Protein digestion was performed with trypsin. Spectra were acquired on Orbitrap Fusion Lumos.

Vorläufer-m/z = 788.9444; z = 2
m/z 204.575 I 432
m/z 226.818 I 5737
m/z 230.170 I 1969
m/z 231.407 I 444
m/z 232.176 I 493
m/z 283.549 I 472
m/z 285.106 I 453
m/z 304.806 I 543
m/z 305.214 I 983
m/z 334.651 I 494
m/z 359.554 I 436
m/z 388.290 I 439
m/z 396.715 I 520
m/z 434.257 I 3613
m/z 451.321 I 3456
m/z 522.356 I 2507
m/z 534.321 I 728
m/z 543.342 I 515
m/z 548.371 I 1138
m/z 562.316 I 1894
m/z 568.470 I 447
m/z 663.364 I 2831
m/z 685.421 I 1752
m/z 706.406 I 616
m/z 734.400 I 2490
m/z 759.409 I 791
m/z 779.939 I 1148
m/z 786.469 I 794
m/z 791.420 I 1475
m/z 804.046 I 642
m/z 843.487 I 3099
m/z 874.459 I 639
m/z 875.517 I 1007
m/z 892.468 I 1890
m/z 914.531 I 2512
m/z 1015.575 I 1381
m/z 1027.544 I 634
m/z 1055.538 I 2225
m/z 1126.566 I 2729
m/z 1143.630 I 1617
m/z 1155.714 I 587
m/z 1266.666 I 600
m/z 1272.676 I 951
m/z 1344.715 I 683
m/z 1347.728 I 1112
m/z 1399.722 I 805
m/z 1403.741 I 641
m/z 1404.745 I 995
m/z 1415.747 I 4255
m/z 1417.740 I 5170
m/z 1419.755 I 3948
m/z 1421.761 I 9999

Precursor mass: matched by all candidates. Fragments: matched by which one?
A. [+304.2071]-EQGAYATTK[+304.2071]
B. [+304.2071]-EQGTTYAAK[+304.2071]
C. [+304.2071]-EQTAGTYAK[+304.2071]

C, namely [+304.2071]-EQTAGTYAK[+304.2071].

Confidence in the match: 99%
Annotated peaks: 434.26 -> b1, 451.32 -> y1, 843.49 -> y5, 663.36 -> b3, 1126.57 -> b8, 914.53 -> y6, 522.36 -> y2, 734.40 -> b4, 1055.54 -> b7, 562.32 -> b2, 892.47 -> b6, 685.42 -> y3, 1143.63 -> y8, 791.42 -> b5, 1015.58 -> y7, 779.94 -> precursor-H2O^2+, 305.21 -> intact tag, 786.47 -> y4, 534.32 -> a2, 874.46 -> b6-H2O, 1027.54 -> a7, 706.41 -> a4